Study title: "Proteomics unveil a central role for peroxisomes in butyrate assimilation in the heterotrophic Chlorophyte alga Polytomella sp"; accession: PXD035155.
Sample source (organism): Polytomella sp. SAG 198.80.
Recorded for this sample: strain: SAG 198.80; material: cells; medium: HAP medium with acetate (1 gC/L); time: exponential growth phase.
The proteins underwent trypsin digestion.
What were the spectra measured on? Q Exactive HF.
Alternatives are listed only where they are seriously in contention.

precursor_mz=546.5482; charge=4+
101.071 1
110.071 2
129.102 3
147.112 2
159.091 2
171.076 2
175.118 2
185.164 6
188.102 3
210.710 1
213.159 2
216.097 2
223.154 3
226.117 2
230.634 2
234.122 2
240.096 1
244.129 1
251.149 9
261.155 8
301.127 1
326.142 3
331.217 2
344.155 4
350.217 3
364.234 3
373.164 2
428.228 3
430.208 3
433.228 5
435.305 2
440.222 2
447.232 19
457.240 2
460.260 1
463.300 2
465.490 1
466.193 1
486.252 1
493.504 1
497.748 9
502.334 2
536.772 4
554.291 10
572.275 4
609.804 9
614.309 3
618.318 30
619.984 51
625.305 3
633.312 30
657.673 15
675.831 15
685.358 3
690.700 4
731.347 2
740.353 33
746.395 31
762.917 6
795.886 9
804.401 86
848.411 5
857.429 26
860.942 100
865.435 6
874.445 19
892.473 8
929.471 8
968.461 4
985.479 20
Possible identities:
* IVLHLKEDQLEYLEERR (confidence 0.99)
Calculated monoisotopic mass: 2182.1746 Da
Precursor error: -5.0 ppm
Share of listed intensity explained: 65%
Cleavages seen: 14 of 16
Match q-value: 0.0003
Protein match: Histidine kinase/HSP90-like ATPase domain-containing protein (PPAR00522_LOCUS4329, A0A7S0YC02)
Position in protein: 174-190
Order taken from the database: Y12-E14
Assigned peaks: 175.12 = y1, 331.22 = y2, 460.26 = y3, 230.63 = y3++, 433.23 = y6++, 497.75 = y7++, 554.29 = y8++, 618.32 = y9++, 675.83 = y10++, 740.35 = y11++, 804.40 = y12++, 860.94 = y13++, 929.47 = y14++, 619.98 = y14+++, 657.67 = y15+++, 690.70 = y16+++, 213.16 = b2, 463.30 = b4, 572.28 = y4-NH3, 685.36 = y5-NH3, 609.80 = y9-NH3++, 731.35 = y11-H2O++, 795.89 = y12-NH3++, 185.16 = a2, 435.31 = a4, 223.15 = int. LH-CO, 251.15 = int. LH, 350.22 = int. VLH, 364.23 = int. LHL, 486.25 = int. LKED, 101.07 = immonium Q, 110.07 = immonium H
Likely co-fragmented peptide: NTQLWWNK, 2+, precursor 545.27. Ions: 147.11 = y1, 216.10 = b2, 261.16 = y2, 344.16 = b3, 447.23 = y3, 457.24 = b4, 633.31 = y4, 746.40 = y5